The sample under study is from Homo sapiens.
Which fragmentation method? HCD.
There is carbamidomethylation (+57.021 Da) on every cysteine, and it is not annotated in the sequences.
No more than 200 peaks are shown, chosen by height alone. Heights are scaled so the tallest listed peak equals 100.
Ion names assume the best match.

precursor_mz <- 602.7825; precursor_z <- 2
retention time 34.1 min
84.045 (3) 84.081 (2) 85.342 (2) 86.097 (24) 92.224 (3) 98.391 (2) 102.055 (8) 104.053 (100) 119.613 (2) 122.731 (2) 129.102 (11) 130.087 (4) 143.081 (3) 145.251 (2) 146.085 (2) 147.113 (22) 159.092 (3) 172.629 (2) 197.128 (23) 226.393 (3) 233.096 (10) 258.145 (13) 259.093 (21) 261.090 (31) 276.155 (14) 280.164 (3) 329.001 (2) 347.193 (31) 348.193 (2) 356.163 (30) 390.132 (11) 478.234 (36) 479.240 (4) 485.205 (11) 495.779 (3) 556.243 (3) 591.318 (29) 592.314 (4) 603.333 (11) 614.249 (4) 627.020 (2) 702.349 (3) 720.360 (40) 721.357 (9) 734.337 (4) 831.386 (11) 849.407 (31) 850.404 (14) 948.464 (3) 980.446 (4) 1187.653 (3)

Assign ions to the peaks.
[(84.045, "a_1"), (84.081, "imm(K-NH3)"), (86.097, "imm(L/I)"), (102.055, "imm(E)"), (104.053, "imm(M)"), (129.102, "y_1-H2O"), (130.087, "y_1-NH3"), (147.113, "y_1"), (197.128, "a_2"), (233.096, "int ME-CO"), (258.145, "y_2-H2O"), (259.093, "int EE"), (261.090, "int ME"), (276.155, "y_2"), (347.193, "y_3"), (348.193, "y_3 M+1"), (356.163, "b_3"), (390.132, "int MEE"), (478.234, "y_4"), (479.240, "y_4 M+1"), (485.205, "b_4"), (591.318, "y_5"), (614.249, "b_5"), (702.349, "y_6-H2O"), (720.360, "y_6"), (721.357, "y_6 M+1"), (831.386, "y_7-H2O"), (849.407, "y_7"), (850.404, "y_7 M+1"), (980.446, "y_8")]

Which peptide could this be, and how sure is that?
1) (pyro)-QLMEEIMAEK, 99%